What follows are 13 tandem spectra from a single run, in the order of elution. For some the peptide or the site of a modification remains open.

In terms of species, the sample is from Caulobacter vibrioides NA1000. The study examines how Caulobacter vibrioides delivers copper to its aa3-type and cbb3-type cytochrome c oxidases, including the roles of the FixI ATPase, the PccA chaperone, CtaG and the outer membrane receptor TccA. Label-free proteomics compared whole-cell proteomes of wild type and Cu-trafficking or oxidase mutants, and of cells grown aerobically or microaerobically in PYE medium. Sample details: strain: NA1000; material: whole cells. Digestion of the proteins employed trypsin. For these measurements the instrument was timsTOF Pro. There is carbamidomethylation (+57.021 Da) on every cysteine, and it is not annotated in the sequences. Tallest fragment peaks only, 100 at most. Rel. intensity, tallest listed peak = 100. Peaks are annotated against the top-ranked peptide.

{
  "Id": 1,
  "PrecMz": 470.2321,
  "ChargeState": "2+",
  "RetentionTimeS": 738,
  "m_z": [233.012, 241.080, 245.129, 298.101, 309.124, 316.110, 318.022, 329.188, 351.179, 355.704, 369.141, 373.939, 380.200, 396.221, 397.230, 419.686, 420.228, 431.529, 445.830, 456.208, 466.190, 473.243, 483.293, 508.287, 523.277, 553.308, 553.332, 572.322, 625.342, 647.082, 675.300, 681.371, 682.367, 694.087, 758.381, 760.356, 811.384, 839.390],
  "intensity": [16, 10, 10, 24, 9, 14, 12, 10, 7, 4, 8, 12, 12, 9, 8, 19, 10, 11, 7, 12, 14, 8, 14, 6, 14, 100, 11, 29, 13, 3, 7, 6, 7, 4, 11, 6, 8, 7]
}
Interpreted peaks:
ion	m/z
b2-H2O	241.080
y2-NH3	245.129
b3-H2O	298.101
b3	316.110
b4-H2O	369.141
b5-H2O	466.190
y5	553.308
y7	681.371
What it could be:
#1 EEGAPPPSR	90%
Protein: LacI-family transcriptional regulator (CCNA_02132, A0A0H3C9V7); Measured neutral mass: 938.450 Da

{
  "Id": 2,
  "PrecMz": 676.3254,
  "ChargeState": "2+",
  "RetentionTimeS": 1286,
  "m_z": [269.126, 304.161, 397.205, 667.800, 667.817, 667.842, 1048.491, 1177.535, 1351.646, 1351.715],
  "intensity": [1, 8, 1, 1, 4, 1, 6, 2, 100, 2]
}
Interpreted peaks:
ion	m/z
y2	304.161
prec-NH3^2+	667.817
b10	1048.491
b11	1177.535
prec	1351.646
What it could be:
#1 RPGMYIGGTDER	60%
Measured neutral mass: 1350.636 Da

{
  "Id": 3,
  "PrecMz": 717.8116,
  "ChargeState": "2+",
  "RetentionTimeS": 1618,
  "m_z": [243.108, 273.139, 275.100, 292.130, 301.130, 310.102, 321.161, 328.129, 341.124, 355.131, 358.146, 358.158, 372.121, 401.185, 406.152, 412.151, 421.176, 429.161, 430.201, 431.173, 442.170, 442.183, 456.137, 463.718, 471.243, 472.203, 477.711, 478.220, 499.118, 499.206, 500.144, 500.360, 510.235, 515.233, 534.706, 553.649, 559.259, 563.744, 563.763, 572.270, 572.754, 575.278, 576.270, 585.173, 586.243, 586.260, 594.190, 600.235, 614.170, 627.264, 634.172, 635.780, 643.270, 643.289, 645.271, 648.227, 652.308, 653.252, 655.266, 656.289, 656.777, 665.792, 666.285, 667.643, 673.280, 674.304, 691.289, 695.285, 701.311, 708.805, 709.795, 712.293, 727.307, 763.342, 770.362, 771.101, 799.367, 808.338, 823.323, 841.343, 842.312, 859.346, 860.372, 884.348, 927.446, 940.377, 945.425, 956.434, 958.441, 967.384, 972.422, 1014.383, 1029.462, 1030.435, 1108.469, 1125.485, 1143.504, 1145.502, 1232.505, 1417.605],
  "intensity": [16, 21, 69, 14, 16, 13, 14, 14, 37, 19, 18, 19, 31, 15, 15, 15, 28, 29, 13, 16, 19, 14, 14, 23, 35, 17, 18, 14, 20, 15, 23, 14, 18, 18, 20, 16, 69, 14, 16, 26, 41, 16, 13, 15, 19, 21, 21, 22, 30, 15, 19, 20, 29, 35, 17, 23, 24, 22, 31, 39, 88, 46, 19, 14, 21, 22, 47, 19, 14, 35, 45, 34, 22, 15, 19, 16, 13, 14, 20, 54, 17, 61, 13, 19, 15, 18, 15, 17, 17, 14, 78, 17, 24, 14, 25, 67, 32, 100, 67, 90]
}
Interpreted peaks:
ion	m/z
y2	292.130
b4-H2O	355.131
b5-H2O	412.151
b9-H2O^2+	421.176
b10-H2O^2+	477.711
b11^2+	515.233
y5-NH3	559.259
b12-NH3^2+	563.744
y5	576.270
b7-H2O	655.266
b13-H2O^2+	656.289
b13-NH3^2+	656.777
b7	673.280
prec-H2O^2+	708.805
b9-H2O	841.343
b9-NH3	842.312
b9	859.346
b10	972.422
b11	1029.462
b12-H2O	1125.485
b12	1143.504
What it could be:
#1 EGGEGKDADIGNWS	90%
Protein: Type II secretion system core protein G (CCNA_00175, A0A0H3C653); Measured neutral mass: 1433.609 Da

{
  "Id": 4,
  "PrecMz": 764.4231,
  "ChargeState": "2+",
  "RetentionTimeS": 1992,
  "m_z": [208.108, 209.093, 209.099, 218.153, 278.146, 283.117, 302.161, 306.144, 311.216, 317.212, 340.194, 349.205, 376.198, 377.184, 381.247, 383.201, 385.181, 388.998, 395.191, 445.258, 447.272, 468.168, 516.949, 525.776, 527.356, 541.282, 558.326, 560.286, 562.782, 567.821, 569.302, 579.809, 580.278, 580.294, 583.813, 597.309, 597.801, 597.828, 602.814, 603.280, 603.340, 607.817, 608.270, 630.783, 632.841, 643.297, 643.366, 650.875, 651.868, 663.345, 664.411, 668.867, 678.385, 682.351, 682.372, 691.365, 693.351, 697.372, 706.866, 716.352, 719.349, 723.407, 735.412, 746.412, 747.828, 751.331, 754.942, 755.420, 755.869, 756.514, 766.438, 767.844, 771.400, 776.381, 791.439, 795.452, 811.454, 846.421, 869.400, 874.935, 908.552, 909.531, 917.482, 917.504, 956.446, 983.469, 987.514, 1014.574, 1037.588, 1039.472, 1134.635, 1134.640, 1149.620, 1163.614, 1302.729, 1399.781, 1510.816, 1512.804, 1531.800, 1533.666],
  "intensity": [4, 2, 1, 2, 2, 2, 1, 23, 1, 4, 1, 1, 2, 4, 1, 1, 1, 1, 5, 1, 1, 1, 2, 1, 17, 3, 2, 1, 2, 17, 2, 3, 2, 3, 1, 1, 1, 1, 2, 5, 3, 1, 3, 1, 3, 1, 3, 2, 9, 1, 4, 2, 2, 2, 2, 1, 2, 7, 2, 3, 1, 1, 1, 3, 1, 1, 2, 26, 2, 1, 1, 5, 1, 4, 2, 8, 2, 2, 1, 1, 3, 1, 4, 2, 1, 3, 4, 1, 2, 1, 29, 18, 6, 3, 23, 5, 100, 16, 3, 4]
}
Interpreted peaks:
ion	m/z
b2-H2O	208.108
b2-NH3	209.093
y2	218.153
b3-NH3	306.144
b4-H2O	376.198
b4-NH3	377.184
internal-PLVA	381.247
internal-PAPE	395.191
internal-HPLV	447.272
y5	527.356
y10^2+	567.821
b11-H2O^2+	597.309
b11-NH3^2+	597.801
b6-NH3	603.280
y11^2+	603.340
y12^2+	651.868
y6	664.411
b13-H2O^2+	682.372
b13^2+	691.365
b7-NH3	716.352
prec-H2O^2+	755.420
y7	795.452
b8-H2O	846.421
y8	908.552
b9-H2O	983.469
y9	1037.588
y10	1134.635
y12	1302.729
y13	1399.781
What it could be:
#1 QPPAPEIMHPLVAK	99%
Protein: Pyruvate, phosphate dikinase (CCNA_01538, A0A0H3C7L8); Measured neutral mass: 1526.832 Da

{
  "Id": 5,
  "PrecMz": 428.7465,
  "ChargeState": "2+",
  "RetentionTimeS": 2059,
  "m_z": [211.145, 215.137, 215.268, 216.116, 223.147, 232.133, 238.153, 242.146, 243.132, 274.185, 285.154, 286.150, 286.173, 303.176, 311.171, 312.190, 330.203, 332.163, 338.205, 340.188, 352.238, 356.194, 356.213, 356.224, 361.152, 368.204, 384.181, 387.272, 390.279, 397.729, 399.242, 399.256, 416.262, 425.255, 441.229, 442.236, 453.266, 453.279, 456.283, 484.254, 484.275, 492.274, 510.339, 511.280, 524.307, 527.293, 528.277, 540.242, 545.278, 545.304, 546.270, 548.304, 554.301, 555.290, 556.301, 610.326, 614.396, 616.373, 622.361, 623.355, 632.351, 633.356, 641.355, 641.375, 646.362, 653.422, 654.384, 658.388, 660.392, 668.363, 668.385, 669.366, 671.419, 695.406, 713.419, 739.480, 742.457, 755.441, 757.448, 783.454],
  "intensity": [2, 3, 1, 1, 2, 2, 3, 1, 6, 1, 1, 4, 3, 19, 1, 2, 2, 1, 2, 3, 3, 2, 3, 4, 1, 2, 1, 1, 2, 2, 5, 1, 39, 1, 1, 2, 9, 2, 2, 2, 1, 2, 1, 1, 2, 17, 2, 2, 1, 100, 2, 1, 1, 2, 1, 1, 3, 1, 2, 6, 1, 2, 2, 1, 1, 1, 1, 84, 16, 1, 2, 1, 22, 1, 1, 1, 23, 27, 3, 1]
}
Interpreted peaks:
ion	m/z
b2	215.137
b3	312.190
y4-NH3	399.242
y4	416.262
b4	441.229
y5-H2O	527.293
y5-NH3	528.277
y5	545.304
What it could be:
#1 LTPEALGR	50%
#2 LTPELAGR	5%
The peaks leave doubt about the order of one residue pair.
Measured neutral mass: 855.478 Da

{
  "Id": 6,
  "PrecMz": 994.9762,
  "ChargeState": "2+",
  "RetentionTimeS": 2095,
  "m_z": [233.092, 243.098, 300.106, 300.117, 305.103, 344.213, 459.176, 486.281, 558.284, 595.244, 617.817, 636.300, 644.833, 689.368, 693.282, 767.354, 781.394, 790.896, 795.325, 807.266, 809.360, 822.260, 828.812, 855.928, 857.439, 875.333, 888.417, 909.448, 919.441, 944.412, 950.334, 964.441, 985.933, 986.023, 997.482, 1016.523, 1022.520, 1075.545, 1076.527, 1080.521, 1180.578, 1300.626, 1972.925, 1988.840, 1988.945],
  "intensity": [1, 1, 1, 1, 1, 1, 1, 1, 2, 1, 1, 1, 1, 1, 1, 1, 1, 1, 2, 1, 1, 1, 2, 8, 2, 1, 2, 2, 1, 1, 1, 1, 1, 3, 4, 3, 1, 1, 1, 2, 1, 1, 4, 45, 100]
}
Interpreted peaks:
ion	m/z
b5	595.244
y7	689.368
y16-H2O^2+	781.394
b7	809.360
y17^2+	855.928
y9	909.448
y10	1022.520
b10	1080.521
y12	1180.578
prec	1988.945
What it could be:
#1 YDMGKVDGTLYGAELGGSR	90%
Protein: TonB-dependent receptor (CCNA_03248, A0A0H3CB68); Measured neutral mass: 1987.938 Da

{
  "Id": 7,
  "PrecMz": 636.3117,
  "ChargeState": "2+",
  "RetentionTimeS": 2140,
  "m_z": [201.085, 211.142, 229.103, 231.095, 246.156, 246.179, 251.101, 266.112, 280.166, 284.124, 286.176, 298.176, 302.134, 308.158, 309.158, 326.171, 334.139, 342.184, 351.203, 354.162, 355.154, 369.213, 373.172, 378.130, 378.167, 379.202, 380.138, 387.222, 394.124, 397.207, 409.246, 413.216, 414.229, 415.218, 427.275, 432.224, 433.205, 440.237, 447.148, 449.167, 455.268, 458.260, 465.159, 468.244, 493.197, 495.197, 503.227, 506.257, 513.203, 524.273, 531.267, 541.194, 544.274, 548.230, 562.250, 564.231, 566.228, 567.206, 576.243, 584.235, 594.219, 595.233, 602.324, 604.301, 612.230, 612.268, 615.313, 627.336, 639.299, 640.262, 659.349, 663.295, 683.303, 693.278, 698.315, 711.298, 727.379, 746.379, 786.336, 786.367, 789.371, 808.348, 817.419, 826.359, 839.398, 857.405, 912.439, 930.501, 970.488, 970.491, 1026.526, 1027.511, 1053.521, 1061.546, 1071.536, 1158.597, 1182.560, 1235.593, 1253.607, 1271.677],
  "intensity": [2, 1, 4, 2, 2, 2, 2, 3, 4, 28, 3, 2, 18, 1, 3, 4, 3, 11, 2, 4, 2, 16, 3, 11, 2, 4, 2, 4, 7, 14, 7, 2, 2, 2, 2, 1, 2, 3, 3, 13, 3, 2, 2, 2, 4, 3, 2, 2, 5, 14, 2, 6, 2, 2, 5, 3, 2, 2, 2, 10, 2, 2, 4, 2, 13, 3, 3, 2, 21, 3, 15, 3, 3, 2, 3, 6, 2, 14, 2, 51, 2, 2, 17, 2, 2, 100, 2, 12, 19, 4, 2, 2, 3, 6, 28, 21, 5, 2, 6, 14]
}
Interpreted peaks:
ion	m/z
b2	201.085
internal-ET	231.095
y2	246.179
b3-H2O	284.124
internal-TIA	286.176
b3	302.134
internal-AFD	334.139
internal-FDD	378.130
internal-DYV	378.167
a4	387.222
internal-DDY	394.124
b4-H2O	397.207
y3	409.246
b4	415.218
internal-AFDD	449.167
b5-H2O	468.244
y4-H2O	506.257
y4	524.273
internal-FDDY	541.194
b6-H2O	615.313
y5	639.299
y6	786.367
y7-H2O	839.398
y7	857.405
y8	970.488
y9-H2O	1053.521
y9	1071.536
y10-H2O	1182.560
What it could be:
#1 AETIAFDDYVK	99%
Protein: Ribosome-binding ATPase YchF (ychF, A0A0H3C709); Measured neutral mass: 1270.609 Da
Likely co-fragmented peptide: IPMLASGGIADAR, charge 2, m/z 636.34; its peaks: b2 211.142, y2 246.156, b3 342.184, b4 455.268, y6 602.324, y7 659.349, b8 727.379, y8 746.379, y9 817.419, y10 930.501, b11 1026.526, y11 1061.546, y12 1158.597

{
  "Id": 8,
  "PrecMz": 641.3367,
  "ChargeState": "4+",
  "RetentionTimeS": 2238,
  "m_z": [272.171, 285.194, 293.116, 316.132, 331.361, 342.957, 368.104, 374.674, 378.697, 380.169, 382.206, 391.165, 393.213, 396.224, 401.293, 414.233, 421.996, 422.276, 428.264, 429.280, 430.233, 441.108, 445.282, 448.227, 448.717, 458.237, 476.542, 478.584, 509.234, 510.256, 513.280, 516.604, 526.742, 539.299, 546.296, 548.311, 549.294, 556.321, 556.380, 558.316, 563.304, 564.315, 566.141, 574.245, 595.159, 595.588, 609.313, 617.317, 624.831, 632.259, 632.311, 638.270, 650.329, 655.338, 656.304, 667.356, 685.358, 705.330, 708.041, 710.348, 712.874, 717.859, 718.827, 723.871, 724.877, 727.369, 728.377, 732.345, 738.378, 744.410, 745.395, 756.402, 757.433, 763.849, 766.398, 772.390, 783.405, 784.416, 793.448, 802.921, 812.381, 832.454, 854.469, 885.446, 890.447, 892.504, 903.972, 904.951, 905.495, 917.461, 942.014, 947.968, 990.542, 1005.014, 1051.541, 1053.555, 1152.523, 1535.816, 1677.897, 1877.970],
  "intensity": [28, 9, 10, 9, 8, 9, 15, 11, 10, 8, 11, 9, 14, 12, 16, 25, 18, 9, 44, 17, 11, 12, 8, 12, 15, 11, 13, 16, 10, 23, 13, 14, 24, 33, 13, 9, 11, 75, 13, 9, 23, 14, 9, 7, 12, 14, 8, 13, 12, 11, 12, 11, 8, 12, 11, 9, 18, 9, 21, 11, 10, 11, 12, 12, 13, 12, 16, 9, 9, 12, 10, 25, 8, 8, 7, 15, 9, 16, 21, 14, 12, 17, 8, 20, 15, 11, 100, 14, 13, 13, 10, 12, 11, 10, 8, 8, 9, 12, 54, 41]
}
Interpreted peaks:
ion	m/z
y2	272.171
b3	285.194
b8^2+	378.697
internal-QGVP	382.206
b4-H2O	396.224
b4	414.233
y4	428.264
y5-NH3	539.299
y5	556.321
internal-PFNHL	609.313
b7	655.338
y6-H2O	667.356
y6	685.358
b14-NH3^2+	717.859
b8-H2O	738.378
y8	885.446
b17^2+	903.972
b16	1677.897
b18	1877.970
What it could be:
#1 VGKEPSGTPFNHLSLLEAEQGVPR	90%
Protein: Glutaminase (glsA, B8GYE8); Measured neutral mass: 2561.318 Da

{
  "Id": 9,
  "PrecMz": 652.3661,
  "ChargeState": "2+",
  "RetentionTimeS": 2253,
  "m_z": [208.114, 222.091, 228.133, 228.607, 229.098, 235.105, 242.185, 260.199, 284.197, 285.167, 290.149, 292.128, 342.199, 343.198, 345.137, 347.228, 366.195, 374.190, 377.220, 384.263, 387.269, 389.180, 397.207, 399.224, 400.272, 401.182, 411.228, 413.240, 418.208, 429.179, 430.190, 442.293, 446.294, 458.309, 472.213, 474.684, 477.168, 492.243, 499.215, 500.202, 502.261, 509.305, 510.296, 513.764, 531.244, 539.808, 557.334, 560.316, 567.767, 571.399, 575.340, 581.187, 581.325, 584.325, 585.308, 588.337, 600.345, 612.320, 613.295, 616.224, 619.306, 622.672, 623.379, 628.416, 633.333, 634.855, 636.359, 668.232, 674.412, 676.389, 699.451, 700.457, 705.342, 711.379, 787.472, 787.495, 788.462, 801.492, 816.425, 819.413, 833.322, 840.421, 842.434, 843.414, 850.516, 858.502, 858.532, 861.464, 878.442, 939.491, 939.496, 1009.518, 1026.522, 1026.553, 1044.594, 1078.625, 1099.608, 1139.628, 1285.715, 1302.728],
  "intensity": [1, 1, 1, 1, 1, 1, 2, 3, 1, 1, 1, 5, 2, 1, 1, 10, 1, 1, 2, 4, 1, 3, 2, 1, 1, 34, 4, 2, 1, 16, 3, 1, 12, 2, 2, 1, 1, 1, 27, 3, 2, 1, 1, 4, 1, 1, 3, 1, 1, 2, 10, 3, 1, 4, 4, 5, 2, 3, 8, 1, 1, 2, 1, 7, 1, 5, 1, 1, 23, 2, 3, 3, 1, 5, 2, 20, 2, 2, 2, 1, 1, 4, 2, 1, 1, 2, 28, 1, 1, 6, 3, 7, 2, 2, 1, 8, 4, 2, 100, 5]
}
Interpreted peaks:
ion	m/z
y2-H2O	242.185
y2	260.199
internal-AIV	284.197
internal-GYA	292.128
y3	347.228
internal-PGYA	389.180
internal-AIVE	413.240
b4-NH3	429.179
y4	446.294
y10^2+	539.808
y5-H2O	557.334
y5	575.340
y11^2+	588.337
b6-H2O	612.320
b6-NH3	613.295
y6	674.412
b7-H2O	711.379
y7	787.495
b8-H2O	840.421
y8	858.532
b9-H2O	939.496
b10-H2O	1026.522
y10	1078.625
b11-H2O	1139.628
What it could be:
#1 QPGYAIVEVSLK	99%
Protein: Sulfite reductase, beta subunit (cysI, A0A0H3C5T3); Measured neutral mass: 1302.718 Da
Likely co-fragmented peptide: ALAGVVGDNDDQTAGIAIVR, charge 3, m/z 652.34; its peaks: y3 387.269, y4 458.309, y6 628.416, y7 699.451

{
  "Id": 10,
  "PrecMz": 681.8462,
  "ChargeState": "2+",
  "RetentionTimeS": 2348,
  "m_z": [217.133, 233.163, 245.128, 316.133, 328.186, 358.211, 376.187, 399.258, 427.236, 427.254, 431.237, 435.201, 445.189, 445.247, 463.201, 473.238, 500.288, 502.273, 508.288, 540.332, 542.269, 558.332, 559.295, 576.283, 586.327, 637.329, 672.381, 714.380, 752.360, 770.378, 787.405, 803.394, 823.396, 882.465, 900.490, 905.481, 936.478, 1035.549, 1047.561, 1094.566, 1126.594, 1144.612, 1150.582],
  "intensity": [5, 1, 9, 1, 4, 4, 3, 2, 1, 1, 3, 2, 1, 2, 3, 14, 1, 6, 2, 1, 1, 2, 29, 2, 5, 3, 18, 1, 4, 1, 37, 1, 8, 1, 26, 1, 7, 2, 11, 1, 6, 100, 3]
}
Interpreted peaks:
ion	m/z
internal-PF-CO	217.133
internal-PF	245.128
b3	316.133
internal-PFI	358.211
internal-FID	376.187
y3	431.237
b4-H2O	445.189
b4	463.201
internal-PFID	473.238
y4	502.273
y5-NH3	542.269
y5	559.295
b5	576.283
internal-PFIDL	586.327
y6	672.381
y7-NH3	770.378
y7	787.405
y8	900.490
y9	1047.561
y10-H2O	1126.594
y10	1144.612
What it could be:
#1 SMPFIDLGAQQR	99%
Protein: 3-amino-5-hydroxybenzoic acid synthase family (CCNA_03726, A0A0H3CCY7); Measured neutral mass: 1361.678 Da
Likely co-fragmented peptide: VLDVLADEGYIR, charge 2, m/z 681.87; its peaks: b3 328.186, b4 427.254, y4 508.288, y5 637.329, y6 752.360, y7 823.396, y8 936.478, y9 1035.549, y10 1150.582

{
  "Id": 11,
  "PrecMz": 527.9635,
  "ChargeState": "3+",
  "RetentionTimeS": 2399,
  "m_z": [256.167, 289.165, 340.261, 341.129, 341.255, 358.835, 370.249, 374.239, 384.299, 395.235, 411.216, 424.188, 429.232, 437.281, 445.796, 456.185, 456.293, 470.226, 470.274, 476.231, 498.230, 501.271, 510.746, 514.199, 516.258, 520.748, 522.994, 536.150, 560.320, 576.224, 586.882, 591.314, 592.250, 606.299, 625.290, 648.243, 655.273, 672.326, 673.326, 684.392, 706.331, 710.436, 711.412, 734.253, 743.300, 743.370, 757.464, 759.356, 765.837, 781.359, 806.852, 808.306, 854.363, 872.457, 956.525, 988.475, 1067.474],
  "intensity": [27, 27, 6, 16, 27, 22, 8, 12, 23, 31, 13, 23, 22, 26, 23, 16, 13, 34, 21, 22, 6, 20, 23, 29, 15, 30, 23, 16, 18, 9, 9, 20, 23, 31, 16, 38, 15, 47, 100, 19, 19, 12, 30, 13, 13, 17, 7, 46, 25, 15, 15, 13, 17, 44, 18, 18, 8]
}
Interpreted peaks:
ion	m/z
b3	256.167
y4	470.274
y6	672.326
b7	710.436
y7	759.356
y8	872.457
What it could be:
#1 LAAILLDLSSDSHVK	90%
Protein: Ferritin-like domain protein (CCNA_01806, A0A0H3CAC8); Measured neutral mass: 1580.869 Da

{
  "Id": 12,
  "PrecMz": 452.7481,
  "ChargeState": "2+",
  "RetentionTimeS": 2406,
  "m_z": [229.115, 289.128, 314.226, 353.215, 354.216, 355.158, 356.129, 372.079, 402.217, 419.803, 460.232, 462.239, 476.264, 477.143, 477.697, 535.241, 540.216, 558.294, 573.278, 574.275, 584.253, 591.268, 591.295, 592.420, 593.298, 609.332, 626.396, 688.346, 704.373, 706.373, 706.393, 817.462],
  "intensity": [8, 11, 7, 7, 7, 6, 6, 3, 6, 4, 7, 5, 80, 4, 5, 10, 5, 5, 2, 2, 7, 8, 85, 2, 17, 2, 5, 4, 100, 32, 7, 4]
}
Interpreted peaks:
ion	m/z
y2-NH3	289.128
y3-NH3	402.217
y4	476.264
y5-H2O	573.278
y5-NH3	574.275
y5	591.295
y6	704.373
y7	817.462
What it could be:
#1 SLLDGLMR	99%
Protein: Flagellar biosynthesis protein FlhA (flhA, Q03845); Measured neutral mass: 903.482 Da

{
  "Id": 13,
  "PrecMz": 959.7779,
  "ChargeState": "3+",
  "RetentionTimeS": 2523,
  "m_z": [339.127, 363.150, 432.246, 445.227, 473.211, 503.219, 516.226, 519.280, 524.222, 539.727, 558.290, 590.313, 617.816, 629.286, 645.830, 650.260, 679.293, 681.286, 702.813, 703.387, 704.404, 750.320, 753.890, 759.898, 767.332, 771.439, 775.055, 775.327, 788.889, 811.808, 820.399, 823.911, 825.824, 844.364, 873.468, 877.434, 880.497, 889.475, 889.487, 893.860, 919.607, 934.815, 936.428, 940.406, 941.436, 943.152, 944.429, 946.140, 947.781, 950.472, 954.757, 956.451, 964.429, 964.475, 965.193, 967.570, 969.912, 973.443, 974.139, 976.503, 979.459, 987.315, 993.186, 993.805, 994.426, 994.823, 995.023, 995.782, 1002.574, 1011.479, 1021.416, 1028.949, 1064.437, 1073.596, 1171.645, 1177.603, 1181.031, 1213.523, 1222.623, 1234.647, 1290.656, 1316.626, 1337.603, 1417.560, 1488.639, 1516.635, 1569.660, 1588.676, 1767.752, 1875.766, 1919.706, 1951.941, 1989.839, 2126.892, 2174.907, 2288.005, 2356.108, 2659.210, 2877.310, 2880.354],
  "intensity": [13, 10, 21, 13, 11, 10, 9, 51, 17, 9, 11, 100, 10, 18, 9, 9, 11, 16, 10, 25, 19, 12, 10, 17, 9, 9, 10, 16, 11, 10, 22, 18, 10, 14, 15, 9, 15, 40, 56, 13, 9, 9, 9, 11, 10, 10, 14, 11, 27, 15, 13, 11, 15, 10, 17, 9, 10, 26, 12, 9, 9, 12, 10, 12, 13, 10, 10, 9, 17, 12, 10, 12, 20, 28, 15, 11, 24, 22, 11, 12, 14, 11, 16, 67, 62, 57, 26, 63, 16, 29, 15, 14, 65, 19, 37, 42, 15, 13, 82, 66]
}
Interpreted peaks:
ion	m/z
y4	432.246
y5	519.280
b5	524.222
y6	590.313
y12^2+	645.830
y7	703.387
b14-NH3^2+	750.320
y16^2+	823.911
y8	889.475
b17-H2O^2+	893.860
y9	1002.574
y10	1073.596
y12	1290.656
b25^2+	1337.603
b13	1417.560
a14	1488.639
b14	1516.635
b15-H2O	1569.660
b18	1875.766
b20	2174.907
b21	2288.005
y25	2659.210
prec	2877.310
What it could be:
#1 AFSAM[Oxidation]KEDTSM[Oxidation]EGVAGCALWLASDLGK	99%
Protein: Enoyl-[acyl-carrier-protein] reductase [NADH] (fabI, A0A0H3CEH0); Measured neutral mass: 2876.312 Da